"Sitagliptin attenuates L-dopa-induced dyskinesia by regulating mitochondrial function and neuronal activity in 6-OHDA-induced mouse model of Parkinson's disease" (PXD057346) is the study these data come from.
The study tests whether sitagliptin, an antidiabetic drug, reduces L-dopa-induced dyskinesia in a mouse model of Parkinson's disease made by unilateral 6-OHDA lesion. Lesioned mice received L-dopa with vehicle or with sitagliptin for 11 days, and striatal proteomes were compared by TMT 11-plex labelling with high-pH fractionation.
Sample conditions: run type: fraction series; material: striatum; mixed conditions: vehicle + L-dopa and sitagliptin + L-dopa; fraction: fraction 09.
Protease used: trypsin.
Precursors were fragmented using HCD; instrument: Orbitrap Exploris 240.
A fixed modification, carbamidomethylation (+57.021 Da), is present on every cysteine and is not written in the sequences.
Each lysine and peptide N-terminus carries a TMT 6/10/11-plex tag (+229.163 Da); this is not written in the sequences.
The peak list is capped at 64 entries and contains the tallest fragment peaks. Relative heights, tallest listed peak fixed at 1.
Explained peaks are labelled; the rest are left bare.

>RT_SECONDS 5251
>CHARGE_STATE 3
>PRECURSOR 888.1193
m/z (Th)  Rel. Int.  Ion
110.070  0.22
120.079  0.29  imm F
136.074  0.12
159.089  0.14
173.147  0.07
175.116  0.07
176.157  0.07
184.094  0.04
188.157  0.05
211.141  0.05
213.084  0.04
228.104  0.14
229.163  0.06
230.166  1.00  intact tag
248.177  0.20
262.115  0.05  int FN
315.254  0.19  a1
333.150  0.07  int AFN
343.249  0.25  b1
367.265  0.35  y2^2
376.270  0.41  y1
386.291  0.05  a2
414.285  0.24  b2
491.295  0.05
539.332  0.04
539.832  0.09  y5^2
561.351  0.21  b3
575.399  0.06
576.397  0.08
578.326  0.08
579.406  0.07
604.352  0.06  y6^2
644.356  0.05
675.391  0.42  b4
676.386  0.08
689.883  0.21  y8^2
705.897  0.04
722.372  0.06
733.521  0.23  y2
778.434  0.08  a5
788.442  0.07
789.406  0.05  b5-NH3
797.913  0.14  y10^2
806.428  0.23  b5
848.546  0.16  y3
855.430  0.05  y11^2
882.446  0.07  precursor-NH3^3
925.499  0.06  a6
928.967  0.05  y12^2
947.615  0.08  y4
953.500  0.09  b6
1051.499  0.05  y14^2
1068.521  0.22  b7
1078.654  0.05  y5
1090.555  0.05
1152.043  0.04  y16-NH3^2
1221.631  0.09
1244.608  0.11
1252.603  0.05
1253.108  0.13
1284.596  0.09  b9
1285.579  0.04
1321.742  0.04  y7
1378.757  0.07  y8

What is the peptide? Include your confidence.
IAFNMFDTDGNEMVDKK, firm, 99%

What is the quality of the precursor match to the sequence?
The mass error is -14.6 ppm, as the calculated m/z is 888.1323.